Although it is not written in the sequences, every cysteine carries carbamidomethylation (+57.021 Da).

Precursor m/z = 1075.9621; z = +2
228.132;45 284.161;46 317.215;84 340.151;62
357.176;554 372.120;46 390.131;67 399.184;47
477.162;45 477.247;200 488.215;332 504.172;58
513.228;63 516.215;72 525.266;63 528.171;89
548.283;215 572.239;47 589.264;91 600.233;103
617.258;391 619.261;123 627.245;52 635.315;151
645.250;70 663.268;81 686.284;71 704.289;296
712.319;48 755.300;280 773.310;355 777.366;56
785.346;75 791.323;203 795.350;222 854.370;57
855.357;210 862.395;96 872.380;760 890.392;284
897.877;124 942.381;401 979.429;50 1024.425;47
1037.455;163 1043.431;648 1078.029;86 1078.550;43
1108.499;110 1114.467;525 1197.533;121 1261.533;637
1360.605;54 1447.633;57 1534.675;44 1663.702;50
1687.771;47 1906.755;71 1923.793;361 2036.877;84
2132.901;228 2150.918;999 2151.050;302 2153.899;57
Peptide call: NIEMESSVFATM(ox)CSACGLK
Posterior probability: 99%
Next best: none close
Modified residues: oxidation on M12; Error: -2.6 ppm; Cleavages seen: 16 of 18; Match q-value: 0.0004; Precursor neutral mass: 2149.910 Da
Explained peaks:
b2	228.132
y3	317.215
b3-NH3	340.151
b3	357.176
internal EME-H2O	372.120
internal EME	390.131
internal EMES	477.162
y4	477.247
b4	488.215
y5	548.283
a5	589.264
b5-NH3	600.233
b5	617.258
y6	635.315
b6-H2O	686.284
b6	704.289
b7-H2O	773.310
b7	791.323
y7	795.350
a8	862.395
b8-H2O	872.380
b8	890.392
y16++	897.877
y8	942.381
y9-CH4SO	979.429
b9	1037.455
y9	1043.431
b10	1108.499
y10	1114.467
y11-CH4SO	1197.533
y11	1261.533
y12	1360.605
y13	1447.633
y14	1534.675
y15	1663.702
y17-NH3	1906.755
y17	1923.793
y18	2036.877
precursor	2150.918

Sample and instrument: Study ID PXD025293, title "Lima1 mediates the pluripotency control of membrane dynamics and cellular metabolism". Sample source (organism): Mus musculus. Recorded for this sample: treatment: proximity-dependent biotinylation of Lima1 interactors; extract: anti-biotin antibody enrichment of biotinylated peptides. Proteins were subjected to digestion with trypsin. The spectra were recorded on timsTOF Pro. Multiply charged fragments may be listed at their singly charged m/z, since the data were charge-deconvoluted.